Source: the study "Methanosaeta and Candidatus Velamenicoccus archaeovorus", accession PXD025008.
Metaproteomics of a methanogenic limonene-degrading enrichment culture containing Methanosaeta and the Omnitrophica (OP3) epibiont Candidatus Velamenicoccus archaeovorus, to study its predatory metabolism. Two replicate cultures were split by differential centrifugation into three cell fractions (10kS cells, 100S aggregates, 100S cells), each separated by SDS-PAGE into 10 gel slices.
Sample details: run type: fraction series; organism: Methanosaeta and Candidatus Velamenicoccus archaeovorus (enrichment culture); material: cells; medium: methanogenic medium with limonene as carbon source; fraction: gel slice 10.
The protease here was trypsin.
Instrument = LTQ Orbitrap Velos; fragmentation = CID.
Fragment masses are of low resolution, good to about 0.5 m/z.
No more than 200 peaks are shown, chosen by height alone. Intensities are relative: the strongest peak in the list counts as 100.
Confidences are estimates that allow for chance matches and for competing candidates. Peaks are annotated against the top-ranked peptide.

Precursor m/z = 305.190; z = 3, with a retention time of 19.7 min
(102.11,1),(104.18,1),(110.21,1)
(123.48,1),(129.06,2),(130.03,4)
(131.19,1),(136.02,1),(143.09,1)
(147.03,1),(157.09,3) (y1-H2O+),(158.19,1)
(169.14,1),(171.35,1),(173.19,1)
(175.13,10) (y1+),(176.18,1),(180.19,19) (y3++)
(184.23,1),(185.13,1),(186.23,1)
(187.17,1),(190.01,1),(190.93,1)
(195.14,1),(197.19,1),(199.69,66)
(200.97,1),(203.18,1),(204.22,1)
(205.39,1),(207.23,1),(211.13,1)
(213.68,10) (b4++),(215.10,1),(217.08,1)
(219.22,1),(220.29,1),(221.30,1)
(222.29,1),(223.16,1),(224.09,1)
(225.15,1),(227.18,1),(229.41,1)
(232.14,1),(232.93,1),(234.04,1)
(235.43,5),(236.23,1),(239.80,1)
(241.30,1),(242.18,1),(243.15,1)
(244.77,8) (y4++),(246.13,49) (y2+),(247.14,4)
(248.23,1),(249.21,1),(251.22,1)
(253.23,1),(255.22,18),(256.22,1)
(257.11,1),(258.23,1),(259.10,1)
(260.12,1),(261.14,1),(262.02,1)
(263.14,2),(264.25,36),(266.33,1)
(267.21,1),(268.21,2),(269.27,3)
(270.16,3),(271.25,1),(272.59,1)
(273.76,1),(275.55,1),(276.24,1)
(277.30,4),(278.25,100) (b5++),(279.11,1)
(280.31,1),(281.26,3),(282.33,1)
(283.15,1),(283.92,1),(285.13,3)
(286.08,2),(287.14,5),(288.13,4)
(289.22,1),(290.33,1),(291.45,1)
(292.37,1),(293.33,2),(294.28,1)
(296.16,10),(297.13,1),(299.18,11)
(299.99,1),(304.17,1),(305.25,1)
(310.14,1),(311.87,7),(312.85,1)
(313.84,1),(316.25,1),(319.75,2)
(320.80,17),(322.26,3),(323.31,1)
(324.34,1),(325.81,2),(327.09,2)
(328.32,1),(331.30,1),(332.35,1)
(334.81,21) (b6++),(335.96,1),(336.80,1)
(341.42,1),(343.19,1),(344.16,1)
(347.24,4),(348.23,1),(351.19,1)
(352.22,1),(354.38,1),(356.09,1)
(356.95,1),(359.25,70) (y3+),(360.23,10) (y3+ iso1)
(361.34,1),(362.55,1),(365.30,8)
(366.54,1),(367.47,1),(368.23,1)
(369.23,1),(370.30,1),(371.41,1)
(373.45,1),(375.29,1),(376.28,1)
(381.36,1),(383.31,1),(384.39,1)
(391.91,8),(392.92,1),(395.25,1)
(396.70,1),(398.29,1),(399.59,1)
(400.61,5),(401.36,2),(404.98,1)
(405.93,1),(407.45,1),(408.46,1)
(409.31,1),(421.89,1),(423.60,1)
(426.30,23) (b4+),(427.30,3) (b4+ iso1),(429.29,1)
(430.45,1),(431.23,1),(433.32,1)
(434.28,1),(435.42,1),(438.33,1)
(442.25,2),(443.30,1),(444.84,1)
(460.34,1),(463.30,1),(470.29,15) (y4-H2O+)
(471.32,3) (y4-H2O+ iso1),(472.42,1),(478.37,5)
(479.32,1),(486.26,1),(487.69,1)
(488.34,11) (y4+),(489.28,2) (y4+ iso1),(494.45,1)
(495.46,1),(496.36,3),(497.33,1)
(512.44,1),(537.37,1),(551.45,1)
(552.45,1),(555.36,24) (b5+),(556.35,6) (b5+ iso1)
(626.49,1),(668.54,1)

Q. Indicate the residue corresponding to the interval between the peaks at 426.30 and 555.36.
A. With a residue mass of 129.04, glutamate (E) matches the gap of 129.06.

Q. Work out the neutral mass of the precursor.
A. Result 912.548 Da; calc: (m/z − 1.00728) × 3.

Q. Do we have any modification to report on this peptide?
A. No.

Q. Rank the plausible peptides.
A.
1) LRGVEIAR: secure, 99%